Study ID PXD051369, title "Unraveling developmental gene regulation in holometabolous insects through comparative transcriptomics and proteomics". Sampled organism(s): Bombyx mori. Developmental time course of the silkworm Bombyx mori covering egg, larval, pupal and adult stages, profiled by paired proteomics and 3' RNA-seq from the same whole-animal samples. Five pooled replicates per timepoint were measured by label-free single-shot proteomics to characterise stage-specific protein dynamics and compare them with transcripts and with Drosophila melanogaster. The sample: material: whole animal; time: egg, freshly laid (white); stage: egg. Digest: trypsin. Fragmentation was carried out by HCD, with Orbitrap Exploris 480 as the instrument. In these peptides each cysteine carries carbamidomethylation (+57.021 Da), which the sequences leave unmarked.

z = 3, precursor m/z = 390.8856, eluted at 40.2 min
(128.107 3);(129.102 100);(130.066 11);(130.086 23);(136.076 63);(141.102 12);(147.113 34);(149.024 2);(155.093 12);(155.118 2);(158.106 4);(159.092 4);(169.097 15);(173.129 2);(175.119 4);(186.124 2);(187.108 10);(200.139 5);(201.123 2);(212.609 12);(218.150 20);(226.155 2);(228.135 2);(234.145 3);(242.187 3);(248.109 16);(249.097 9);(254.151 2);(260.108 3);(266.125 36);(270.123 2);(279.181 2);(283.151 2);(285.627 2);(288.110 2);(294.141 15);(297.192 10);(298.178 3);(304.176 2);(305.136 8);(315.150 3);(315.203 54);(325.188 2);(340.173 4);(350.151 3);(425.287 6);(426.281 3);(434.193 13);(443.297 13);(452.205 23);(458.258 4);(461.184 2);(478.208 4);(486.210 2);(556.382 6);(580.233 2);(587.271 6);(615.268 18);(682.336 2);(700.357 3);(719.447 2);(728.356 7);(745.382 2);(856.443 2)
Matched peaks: 129.102 is y1-H2O, 130.086 is y1-NH3, 136.076 is imm. Y, 141.102 is internal-PA-CO, 147.113 is y1, 158.106 is y3 2+, 159.092 is imm. W, 169.097 is internal-PA, 200.139 is y2-H2O, 201.123 is y2-NH3, 218.150 is y2, 226.155 is internal-KP, 242.187 is internal-LK, 249.097 is b2-NH3, 266.125 is b2, 297.192 is y3-H2O, 298.178 is y3-NH3, 315.203 is y3, 350.151 is internal-WY, 425.287 is y4-H2O, 434.193 is b3-H2O, 443.297 is y4, 452.205 is b3, 478.208 is internal-QWY, 556.382 is y5, 587.271 is a4, 615.268 is b4, 700.357 is a5, 719.447 is y6, 728.356 is b5, 856.443 is b6
Plausible peptides:
1. HQWYLKPAK [high, 99%]
Modified residues: none; Precursor mass error: +0.3 ppm; Explained intensity: 77%; Backbone bonds with an ion: 7 of 8; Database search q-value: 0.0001; Measured neutral mass: 1169.635 Da; Residues the ladder does not order: H1-Q2